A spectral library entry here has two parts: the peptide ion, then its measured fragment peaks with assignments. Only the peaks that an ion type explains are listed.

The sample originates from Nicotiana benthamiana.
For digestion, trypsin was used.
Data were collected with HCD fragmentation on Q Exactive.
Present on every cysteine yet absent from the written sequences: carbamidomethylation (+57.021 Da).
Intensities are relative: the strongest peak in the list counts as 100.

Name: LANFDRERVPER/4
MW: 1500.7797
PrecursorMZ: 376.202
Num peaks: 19
157.134 5 a2+
158.092 4 y1-NH3+
175.119 37 y1+
185.129 2 b2+
186.088 2 int. AN
314.513 15 y7+++
328.695 4 y5++
393.218 2 y6++
401.215 7 y3+
401.879 3 y9+++
402.213 3 y9+++ iso1
439.893 23 y10+++
462.753 3 y7-NH3++
463.572 100 y11+++
471.264 3 y7++
500.282 4 y4+
520.269 6 y8-NH3++
593.801 13 y9-NH3++
650.823 5 y10-NH3++
Confidence: 99%

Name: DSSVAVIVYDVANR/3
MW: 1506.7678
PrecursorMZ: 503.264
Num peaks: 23
175.071 13 a2+
175.119 22 y1+
203.066 6 b2+
240.134 8 int. SVA-H2O
258.144 10 int. SVA
272.087 10 b3-H2O+
272.135 11 y2-NH3+
289.161 9 y2+
357.212 6 int. SVAV
360.198 36 y3+
371.156 14 b4-H2O+
378.167 7 int. VYD
389.167 8 b4+
442.192 13 b5-H2O+
459.268 56 y4+
460.204 27 b5+
541.260 16 b6-H2O+
559.272 26 b6+
574.293 65 y5+
672.359 7 b7+
737.356 100 y6+
836.423 37 y7+
949.508 14 y8+
Confidence: 99%

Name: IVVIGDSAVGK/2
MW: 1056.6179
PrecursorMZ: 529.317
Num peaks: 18
171.149 3 int. VV-CO
185.165 100 a2+
199.145 3 int. VV
204.135 11 y2+
213.160 80 b2+
228.134 5 int. AVG
240.135 4 int. SAV-H2O
258.145 4 int. SAV
303.203 12 y3+
312.228 18 b3+
331.125 7 int. GDSA
374.240 5 y4+
461.272 16 y5+
576.302 4 y6+
633.321 63 y7+
746.405 53 y8+
845.473 82 y9+
944.548 10 y10+
Confidence: 99%

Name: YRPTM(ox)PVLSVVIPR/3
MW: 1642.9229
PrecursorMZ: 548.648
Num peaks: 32
159.113 5 int. SV-CO
169.133 52 int. PV-CO
175.119 10 y1+
187.107 5 int. SV
197.128 9 int. PV
201.123 7 int. LS
255.145 11 y2-NH3+
272.171 15 y2+
286.174 4 int. SVV
303.145 6 b2-NH3+
320.172 5 b2+
324.152 17 b5-H2O++
333.157 28 b5++
381.682 6 b6++
417.219 29 b3+
431.216 10 b7++
484.324 38 y4+
487.756 4 b8++
500.262 6 b4-H2O+
518.270 9 b4+
531.269 3 b9++
583.392 17 y5+
601.307 7 b5-CH4SO+
665.306 92 b5+
670.424 67 y6+
765.504 4 y7-H2O+
783.507 100 y7+
797.426 5 b7-CH4SO+
833.428 4 a7+
861.430 13 b7+
882.575 4 y8+
979.639 8 y9+
Confidence: 99%

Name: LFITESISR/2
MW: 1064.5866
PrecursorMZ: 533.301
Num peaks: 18
158.092 5 y1-NH3+
173.128 5 int. SI-CO
175.119 21 y1+
187.144 9 int. IT-CO
197.129 7 int. IT-H2O
201.123 9 int. SI
215.140 8 int. IT
233.165 73 a2+
245.126 4 y2-NH3+
261.159 48 b2+
375.233 3 y3+
462.268 20 y4+
591.310 23 y5+
674.349 4 y6-H2O+
692.356 88 y6+
787.434 6 y7-H2O+
805.441 100 y7+
952.509 22 y8+
Confidence: 99%